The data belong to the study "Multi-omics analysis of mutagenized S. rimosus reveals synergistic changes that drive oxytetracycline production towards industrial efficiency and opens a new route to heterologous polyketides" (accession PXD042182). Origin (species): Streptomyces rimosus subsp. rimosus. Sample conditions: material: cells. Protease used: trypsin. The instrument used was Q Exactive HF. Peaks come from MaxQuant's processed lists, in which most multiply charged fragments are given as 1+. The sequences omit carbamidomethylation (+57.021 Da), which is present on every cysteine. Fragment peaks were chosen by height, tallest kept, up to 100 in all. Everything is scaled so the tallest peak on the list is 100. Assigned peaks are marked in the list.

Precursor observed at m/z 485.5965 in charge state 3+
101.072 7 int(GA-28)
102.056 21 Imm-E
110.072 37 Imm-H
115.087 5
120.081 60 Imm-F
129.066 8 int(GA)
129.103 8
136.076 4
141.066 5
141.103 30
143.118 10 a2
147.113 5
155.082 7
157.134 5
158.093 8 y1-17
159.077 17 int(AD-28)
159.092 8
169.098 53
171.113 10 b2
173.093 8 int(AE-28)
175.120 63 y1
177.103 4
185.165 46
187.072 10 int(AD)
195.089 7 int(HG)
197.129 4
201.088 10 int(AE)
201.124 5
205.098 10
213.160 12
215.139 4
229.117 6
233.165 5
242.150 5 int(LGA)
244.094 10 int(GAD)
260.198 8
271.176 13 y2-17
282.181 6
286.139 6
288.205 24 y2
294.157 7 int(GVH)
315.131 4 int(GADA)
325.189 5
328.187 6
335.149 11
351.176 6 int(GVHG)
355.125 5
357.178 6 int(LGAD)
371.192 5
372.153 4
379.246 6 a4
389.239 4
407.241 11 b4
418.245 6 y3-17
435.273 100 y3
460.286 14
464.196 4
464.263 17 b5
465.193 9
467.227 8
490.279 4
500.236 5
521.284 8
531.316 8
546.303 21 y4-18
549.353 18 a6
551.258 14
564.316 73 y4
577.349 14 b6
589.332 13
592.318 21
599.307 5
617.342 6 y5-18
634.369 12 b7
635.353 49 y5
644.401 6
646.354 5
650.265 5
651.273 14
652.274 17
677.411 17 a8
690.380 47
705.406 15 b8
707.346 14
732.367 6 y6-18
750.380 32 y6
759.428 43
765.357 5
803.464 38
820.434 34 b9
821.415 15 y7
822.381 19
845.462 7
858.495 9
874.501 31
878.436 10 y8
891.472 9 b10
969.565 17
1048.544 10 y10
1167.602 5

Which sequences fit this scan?
LGVHGLGADAEFLR
Estimated probability: 99%

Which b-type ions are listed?
b2, b4, b5, b6, b7, b8, b9 and b10.